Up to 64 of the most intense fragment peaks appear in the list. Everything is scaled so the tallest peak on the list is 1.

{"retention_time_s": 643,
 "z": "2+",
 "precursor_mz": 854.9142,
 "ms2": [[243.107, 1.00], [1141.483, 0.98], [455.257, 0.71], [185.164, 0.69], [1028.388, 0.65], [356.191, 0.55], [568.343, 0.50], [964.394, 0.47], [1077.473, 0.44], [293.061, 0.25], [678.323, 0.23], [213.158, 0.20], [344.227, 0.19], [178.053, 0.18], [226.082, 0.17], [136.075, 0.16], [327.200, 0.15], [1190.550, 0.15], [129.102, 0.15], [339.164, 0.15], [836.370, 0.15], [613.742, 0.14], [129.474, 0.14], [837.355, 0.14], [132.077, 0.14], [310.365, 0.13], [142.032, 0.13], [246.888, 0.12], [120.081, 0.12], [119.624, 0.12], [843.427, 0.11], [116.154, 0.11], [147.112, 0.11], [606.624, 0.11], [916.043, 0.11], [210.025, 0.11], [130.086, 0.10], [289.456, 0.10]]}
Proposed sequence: VINQILTEM(+15.99)DGM(+15.99)NAK (prob. 0.90)
PTMs: oxidation on M9 and oxidation on M12
Chemical formula: C70H121N19O26S2
Theoretical neutral mass: 1707.8172 Da
Labelled peaks: 147.112 is y1; 1028.388 is y9; 1141.483 is y10; 213.158 is b2; 327.200 is b3; 455.257 is b4; 568.343 is b5; 129.102 is y1-H2O; 130.086 is y1-NH3; 964.394 is y9-CH4SO; 185.164 is a2; 243.107 is int. NQ; 356.191 is int. INQ

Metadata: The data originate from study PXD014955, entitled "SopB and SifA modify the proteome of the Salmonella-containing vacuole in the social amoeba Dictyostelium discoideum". The study's record names Dictyostelium discoideum and Salmonella enterica subsp. enterica serovar Typhimurium str. 14028S. Enzymatic digestion was performed using trypsin. For these measurements the instrument was Q Exactive and fragmentation was done by HCD.